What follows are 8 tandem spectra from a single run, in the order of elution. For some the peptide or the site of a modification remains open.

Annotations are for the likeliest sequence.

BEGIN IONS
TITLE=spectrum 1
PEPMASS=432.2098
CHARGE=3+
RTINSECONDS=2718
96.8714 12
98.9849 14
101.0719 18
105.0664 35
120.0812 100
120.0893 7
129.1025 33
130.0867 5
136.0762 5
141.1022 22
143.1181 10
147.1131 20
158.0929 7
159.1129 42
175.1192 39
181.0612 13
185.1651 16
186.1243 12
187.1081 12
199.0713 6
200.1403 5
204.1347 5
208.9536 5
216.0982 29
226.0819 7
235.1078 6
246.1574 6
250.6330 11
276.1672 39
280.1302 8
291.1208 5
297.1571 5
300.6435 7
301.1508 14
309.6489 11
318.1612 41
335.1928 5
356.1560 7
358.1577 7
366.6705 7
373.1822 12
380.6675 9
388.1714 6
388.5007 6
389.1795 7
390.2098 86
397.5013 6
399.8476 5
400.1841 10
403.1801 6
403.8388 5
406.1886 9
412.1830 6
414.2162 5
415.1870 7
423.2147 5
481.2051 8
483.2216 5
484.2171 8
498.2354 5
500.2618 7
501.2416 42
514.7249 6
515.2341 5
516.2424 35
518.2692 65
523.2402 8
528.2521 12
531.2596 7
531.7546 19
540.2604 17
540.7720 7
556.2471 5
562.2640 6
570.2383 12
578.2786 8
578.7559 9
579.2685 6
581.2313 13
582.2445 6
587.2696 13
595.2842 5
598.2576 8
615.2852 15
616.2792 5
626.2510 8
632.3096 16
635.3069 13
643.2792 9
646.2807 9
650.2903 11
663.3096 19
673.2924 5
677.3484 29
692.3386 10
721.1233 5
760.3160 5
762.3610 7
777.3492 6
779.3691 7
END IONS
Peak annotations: 175.1192 -> y1, 276.1672 -> y2, 390.2098 -> y3, 518.2692 -> y4, 632.3096 -> y5, 540.2604 -> y8^2, 216.0982 -> b2, 516.2424 -> b4, 663.3096 -> b5, 777.3492 -> b6, 389.1795 -> b6^2, 158.0929 -> y1-NH3, 373.1822 -> y3-NH3, 500.2618 -> y4-H2O, 501.2416 -> y4-NH3, 250.6330 -> y4-H2O^2, 615.2852 -> y5-NH3, 762.3610 -> y6-NH3, 531.2596 -> y8-H2O^2, 531.7546 -> y8-NH3^2, 595.2842 -> y9-H2O^2, 199.0713 -> b2-NH3, 498.2354 -> b4-H2O, 646.2807 -> b5-NH3, 380.6675 -> b6-NH3^2, 301.1508 -> internal-K[Carbamidomethyl]D, 562.2640 -> internal-K[Carbamidomethyl]DFN, 101.0719 -> Q immonium, 120.0812 -> F immonium
Peptide: SQK[Carbamidomethyl]DFNQNTR
ID confidence: 45%
Alternatives: SQKD[Carbamidomethyl]FNQNTR - 30%; another sequence or form - 25%
Same sequence; the site is what is uncertain.

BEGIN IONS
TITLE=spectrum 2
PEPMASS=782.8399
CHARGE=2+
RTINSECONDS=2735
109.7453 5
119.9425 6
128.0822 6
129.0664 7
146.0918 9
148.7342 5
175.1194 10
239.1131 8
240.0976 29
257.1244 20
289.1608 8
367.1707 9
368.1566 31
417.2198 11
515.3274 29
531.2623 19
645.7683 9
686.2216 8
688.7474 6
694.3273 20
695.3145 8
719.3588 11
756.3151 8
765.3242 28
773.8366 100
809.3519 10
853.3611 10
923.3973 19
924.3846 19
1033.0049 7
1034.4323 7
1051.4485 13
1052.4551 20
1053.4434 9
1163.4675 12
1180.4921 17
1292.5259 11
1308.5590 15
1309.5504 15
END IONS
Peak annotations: 175.1194 -> y1, 289.1608 -> y2, 417.2198 -> y3, 531.2623 -> y4, 694.3273 -> y5, 809.3519 -> y6, 924.3846 -> y7, 1052.4551 -> y8, 1180.4921 -> y9, 1308.5590 -> y10, 257.1244 -> b2, 756.3151 -> b6, 1034.4323 -> b8, 1163.4675 -> y9-NH3, 645.7683 -> y10-H2O^2, 239.1131 -> b2-H2O, 240.0976 -> b2-NH3, 367.1707 -> b3-H2O, 368.1566 -> b3-NH3, 773.8366 -> precursor-H2O^2
Peptide: QQQQQN[Deamidated]DYNQNR
ID confidence: 45%
Alternatives: QQQQQ[Deamidated]NDYNQNR - 30%; QQQQ[Deamidated]QNDYNQNR - 20%
Same sequence; the site is what is uncertain.

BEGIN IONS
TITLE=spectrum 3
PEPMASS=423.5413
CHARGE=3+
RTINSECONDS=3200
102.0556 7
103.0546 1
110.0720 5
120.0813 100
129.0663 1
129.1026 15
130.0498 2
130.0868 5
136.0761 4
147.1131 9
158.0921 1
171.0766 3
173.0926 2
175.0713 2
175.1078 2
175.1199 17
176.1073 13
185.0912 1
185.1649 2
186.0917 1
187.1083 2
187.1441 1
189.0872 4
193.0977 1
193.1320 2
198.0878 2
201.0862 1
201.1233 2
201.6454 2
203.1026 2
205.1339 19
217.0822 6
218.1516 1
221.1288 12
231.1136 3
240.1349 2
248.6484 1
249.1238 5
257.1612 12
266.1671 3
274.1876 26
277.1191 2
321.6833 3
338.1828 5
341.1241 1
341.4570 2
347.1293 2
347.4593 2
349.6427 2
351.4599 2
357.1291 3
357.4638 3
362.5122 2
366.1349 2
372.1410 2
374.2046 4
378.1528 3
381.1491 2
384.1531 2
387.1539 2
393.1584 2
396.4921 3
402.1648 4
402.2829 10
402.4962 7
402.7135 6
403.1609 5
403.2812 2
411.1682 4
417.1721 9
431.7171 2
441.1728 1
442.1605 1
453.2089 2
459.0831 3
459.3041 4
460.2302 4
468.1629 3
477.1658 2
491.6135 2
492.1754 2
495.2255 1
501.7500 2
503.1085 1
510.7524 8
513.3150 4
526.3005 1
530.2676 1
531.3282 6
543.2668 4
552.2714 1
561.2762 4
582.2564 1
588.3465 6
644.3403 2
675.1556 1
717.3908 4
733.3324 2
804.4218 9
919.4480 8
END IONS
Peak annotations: 175.1199 -> y1, 274.1876 -> y2, 402.2829 -> y3, 201.6454 -> y3^2, 531.3282 -> y4, 266.1671 -> y4^2, 717.3908 -> y5, 804.4218 -> y6, 402.7135 -> y6^2, 919.4480 -> y7, 460.2302 -> y7^2, 510.7524 -> y8^2, 561.2762 -> y9^2, 249.1238 -> b2, 158.0921 -> y1-NH3, 257.1612 -> y2-NH3, 193.1320 -> y3-NH3^2, 513.3150 -> y4-H2O, 501.7500 -> y8-H2O^2, 552.2714 -> y9-H2O^2, 231.1136 -> b2-H2O, 221.1288 -> a2, 175.1078 -> internal-TT-CO, 185.0912 -> internal-TT-H2O, 189.0872 -> internal-TD-CO, 203.1026 -> internal-TT, 217.0822 -> internal-TD, 102.0556 -> E immonium, 120.0813 -> F immonium
Peptide: FTTDSE[Carbamidomethyl]EKVR
ID confidence: 85%
Alternatives: another sequence or form - 15%
Modifications: carbamidomethylation on E6
Error: -1.9 ppm
Explained intensity: 55%
Cleavages seen: 9 of 9

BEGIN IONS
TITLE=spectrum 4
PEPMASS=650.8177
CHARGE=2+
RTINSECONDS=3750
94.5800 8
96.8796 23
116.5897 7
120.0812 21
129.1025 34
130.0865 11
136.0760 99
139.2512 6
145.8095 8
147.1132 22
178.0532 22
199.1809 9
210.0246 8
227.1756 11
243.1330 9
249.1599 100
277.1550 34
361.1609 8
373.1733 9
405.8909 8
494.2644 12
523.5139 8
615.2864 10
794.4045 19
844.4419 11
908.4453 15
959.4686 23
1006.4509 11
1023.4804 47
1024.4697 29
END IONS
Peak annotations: 147.1132 -> y1, 494.2644 -> y4, 794.4045 -> y7, 908.4453 -> y8, 1023.4804 -> y9, 277.1550 -> b2, 129.1025 -> y1-H2O, 130.0865 -> y1-NH3, 1006.4509 -> y9-NH3, 249.1599 -> a2, 136.0760 -> Y immonium
Peptide: YLDNSNVM[Oxidation]TVK isolated at M+1
ID confidence: 99%
Alternatives: nothing close
Modifications: oxidation on M8
Explained intensity: 63%
Cleavages seen: 5 of 10

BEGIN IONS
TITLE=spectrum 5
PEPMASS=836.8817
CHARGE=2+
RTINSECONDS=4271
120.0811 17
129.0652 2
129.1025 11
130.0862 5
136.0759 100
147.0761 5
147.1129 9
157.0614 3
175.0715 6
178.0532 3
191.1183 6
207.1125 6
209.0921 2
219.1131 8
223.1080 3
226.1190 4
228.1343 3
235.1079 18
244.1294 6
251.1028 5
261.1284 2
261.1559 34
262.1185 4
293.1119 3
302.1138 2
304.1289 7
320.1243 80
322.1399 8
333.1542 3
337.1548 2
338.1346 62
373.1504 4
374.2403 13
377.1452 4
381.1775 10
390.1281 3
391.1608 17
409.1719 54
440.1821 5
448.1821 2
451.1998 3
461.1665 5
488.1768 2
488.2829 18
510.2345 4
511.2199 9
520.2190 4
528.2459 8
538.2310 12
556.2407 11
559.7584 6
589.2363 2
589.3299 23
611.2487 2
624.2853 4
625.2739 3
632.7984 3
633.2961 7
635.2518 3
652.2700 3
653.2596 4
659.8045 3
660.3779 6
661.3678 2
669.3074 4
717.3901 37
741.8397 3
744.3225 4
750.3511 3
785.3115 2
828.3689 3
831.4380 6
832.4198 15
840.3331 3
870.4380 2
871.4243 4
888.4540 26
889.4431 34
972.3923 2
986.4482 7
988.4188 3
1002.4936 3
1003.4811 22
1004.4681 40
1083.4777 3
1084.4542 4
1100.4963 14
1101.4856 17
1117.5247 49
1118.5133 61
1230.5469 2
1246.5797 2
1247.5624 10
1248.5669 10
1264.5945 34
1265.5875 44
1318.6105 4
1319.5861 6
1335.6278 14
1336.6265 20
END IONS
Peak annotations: 147.1129 -> y1, 261.1559 -> y2, 374.2403 -> y3, 488.2829 -> y4, 589.3299 -> y5, 717.3901 -> y7, 831.4380 -> y8, 888.4540 -> y9, 1003.4811 -> y10, 1117.5247 -> y11, 1264.5945 -> y12, 632.7984 -> y12^2, 1335.6278 -> y13, 175.0715 -> b2, 338.1346 -> b3, 409.1719 -> b4, 556.2407 -> b5, 785.3115 -> b7, 129.1025 -> y1-H2O, 130.0862 -> y1-NH3, 244.1294 -> y2-NH3, 870.4380 -> y9-H2O, 871.4243 -> y9-NH3, 986.4482 -> y10-NH3, 1100.4963 -> y11-NH3, 1246.5797 -> y12-H2O, 1247.5624 -> y12-NH3, 624.2853 -> y12-NH3^2, 1318.6105 -> y13-NH3, 659.8045 -> y13-NH3^2, 157.0614 -> b2-H2O, 320.1243 -> b3-H2O, 391.1608 -> b4-H2O, 538.2310 -> b5-H2O, 652.2700 -> b6-H2O, 653.2596 -> b6-NH3, 147.0761 -> a2, 381.1775 -> a4, 528.2459 -> a5, 828.3689 -> precursor-NH3^2, 129.0652 -> internal-GA, 191.1183 -> internal-AF-CO, 207.1125 -> internal-YA-CO, 219.1131 -> internal-AF, 223.1080 -> internal-SY-CO, 228.1343 -> internal-NL, 235.1079 -> internal-YA, 251.1028 -> internal-SY, 262.1185 -> internal-FN, 304.1289 -> internal-SYA-H2O, 322.1399 -> internal-SYA, 333.1542 -> internal-AFN, 377.1452 -> internal-FNN[Deamidated], 448.1821 -> internal-AFNN[Deamidated], 120.0811 -> F immonium, 136.0759 -> Y immonium, 1248.5669 -> y12-NH3+i, 1265.5875 -> y12+i, 1336.6265 -> y13+i
Peptide: SSYAFNN[Deamidated]GNGATNLNK
ID confidence: 85%
Alternatives: SSYAFNNGN[Deamidated]GATNLNK - 15%
Same sequence; the site is what is uncertain.
Modifications: deamidation on N7
Error: -0.0 ppm
Explained intensity: 76%
Cleavages seen: 13 of 15

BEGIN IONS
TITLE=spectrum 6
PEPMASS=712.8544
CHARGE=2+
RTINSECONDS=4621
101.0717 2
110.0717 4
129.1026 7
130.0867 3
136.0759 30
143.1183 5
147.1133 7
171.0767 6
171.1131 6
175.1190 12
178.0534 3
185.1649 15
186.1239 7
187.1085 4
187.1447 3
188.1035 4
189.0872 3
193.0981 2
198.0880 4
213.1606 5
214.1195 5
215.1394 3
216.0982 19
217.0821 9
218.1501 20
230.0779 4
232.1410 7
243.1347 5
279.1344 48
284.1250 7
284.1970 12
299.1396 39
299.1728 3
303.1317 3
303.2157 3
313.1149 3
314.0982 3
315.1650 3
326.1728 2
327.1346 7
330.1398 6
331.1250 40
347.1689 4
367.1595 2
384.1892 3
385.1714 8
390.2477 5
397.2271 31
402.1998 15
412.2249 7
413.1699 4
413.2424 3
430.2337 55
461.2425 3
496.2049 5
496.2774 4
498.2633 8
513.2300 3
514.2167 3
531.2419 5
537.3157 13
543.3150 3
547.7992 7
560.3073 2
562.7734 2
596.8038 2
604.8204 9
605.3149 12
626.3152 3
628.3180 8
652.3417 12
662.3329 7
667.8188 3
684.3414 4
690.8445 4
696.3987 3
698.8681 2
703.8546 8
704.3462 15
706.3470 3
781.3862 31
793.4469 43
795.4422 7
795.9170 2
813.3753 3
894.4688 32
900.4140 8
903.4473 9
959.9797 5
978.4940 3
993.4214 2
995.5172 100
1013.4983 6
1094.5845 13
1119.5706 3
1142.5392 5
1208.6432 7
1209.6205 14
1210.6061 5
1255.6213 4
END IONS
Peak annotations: 175.1190 -> y1, 303.2157 -> y2, 390.2477 -> y3, 537.3157 -> y4, 652.3417 -> y5, 781.3862 -> y6, 894.4688 -> y7, 995.5172 -> y8, 498.2633 -> y8^2, 1094.5845 -> y9, 547.7992 -> y9^2, 1209.6205 -> y10, 605.3149 -> y10^2, 662.3329 -> y11^2, 216.0982 -> b2, 331.1250 -> b3, 531.2419 -> b5, 978.4940 -> y8-NH3, 596.8038 -> y10-NH3^2, 198.0880 -> b2-H2O, 313.1149 -> b3-H2O, 314.0982 -> b3-NH3, 413.1699 -> b4-NH3, 513.2300 -> b5-H2O, 514.2167 -> b5-NH3, 626.3152 -> b6-H2O, 188.1035 -> a2, 303.1317 -> a3, 703.8546 -> precursor-H2O^2, 704.3462 -> precursor-NH3^2, 187.1447 -> internal-TL-CO, 215.1394 -> internal-TL, 230.0779 -> internal-NN[Deamidated], 243.1347 -> internal-LE
Peptide: TNN[Deamidated]VTLEDFSKR
ID confidence: 98%
Alternatives: nothing close
Modifications: deamidation on N3
Error: -0.1 ppm
Explained intensity: 42%
Cleavages seen: 11 of 11

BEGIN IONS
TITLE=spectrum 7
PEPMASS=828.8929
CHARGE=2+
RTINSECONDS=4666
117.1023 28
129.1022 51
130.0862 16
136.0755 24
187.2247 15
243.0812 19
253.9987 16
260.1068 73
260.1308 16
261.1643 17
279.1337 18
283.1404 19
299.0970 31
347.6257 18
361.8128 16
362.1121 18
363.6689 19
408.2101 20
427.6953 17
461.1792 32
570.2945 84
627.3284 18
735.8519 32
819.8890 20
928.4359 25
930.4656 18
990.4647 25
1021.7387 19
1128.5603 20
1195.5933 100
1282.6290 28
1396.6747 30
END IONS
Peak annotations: 570.2945 -> y4, 928.4359 -> y8, 1195.5933 -> y11, 1282.6290 -> y12, 1396.6747 -> y13, 260.1068 -> b2, 461.1792 -> b4, 129.1022 -> y1-H2O, 130.0862 -> y1-NH3, 819.8890 -> precursor-NH3^2, 362.1121 -> internal-C[Carbamidomethyl]NS, 136.0755 -> Y immonium
Peptide: VC[Carbamidomethyl]NSPGLVGSDPYYK isolated at M+1
ID confidence: 90%
Alternatives: nothing close
Modifications: carbamidomethylation on C2
Explained intensity: 56%
Cleavages seen: 5 of 14

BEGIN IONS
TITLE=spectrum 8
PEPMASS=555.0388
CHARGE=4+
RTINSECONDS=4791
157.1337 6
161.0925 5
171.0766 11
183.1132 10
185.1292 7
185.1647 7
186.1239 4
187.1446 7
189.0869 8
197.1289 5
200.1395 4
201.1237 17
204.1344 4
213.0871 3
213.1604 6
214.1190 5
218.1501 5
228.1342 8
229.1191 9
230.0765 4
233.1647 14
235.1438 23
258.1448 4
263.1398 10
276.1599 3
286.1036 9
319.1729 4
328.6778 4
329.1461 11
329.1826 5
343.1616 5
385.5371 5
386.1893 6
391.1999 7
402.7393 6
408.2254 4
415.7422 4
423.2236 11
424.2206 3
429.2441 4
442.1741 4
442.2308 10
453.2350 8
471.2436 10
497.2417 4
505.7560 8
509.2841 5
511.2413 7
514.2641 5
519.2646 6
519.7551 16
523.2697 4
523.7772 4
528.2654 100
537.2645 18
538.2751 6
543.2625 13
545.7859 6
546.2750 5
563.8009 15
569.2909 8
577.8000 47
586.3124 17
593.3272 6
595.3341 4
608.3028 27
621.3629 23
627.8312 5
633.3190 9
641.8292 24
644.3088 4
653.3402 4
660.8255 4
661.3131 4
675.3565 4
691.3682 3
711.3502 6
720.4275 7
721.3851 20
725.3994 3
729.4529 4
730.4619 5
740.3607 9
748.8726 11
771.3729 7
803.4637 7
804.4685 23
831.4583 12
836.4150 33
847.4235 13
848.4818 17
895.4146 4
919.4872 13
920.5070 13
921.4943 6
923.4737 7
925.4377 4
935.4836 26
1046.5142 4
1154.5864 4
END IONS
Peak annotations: 276.1599 -> y2, 423.2236 -> y3, 537.2645 -> y4, 608.3028 -> y5, 721.3851 -> y6, 836.4150 -> y7, 935.4836 -> y8, 725.3994 -> b6, 471.2436 -> b8^2, 528.2654 -> b9^2, 1154.5864 -> b10, 577.8000 -> b10^2, 385.5371 -> b10^3, 641.8292 -> b11^2, 691.3682 -> b12^2, 748.8726 -> b13^2, 258.1448 -> y2-H2O, 519.2646 -> y4-H2O, 1046.5142 -> y9-NH3, 523.2697 -> y9-H2O^2, 923.4737 -> b8-H2O, 519.7551 -> b9-NH3^2, 569.2909 -> b10-NH3^2, 633.3190 -> b11-NH3^2, 740.3607 -> b13-NH3^2, 157.1337 -> internal-LA-CO, 185.1292 -> internal-LA, 186.1239 -> internal-NV-CO, 200.1395 -> internal-VQ-CO, 201.1237 -> internal-DL-CO, 214.1190 -> internal-NV, 228.1342 -> internal-VQ, 229.1191 -> internal-DL, 343.1616 -> internal-ENV, 442.2308 -> internal-VQVD
Peptide: RPAQK[Carbamidomethyl]SSENVQVDLANFEK
ID confidence: 50%
Alternatives: [Carbamidomethyl]-RPAQKSSENVQVDLANFEK - 10%; RPAQKSSE[Carbamidomethyl]NVQVDLANFEK - 5%; another sequence or form - 35%
Same sequence; the site is what is uncertain.

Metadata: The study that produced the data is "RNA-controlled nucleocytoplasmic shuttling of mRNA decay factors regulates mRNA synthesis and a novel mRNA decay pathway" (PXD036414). The analysed material came from Saccharomyces cerevisiae. The study asks how nucleocytoplasmic shuttling of the yeast mRNA decay factor Xrn1, imported by the karyopherin Kap120 through two nuclear localization sequences, controls mRNA synthesis and decay. Proteomics runs profile the interactome of FLAG-tagged Xrn1 purified from yeast. FLAG-tagged Xrn1 interactome affinity purified from yeast, separated by SDS-PAGE, in-gel trypsin digestion, LC-MS/MS on Q Exactive. The sample was digested using trypsin. Spectra were acquired by HCD fragmentation; the instrument was Q Exactive.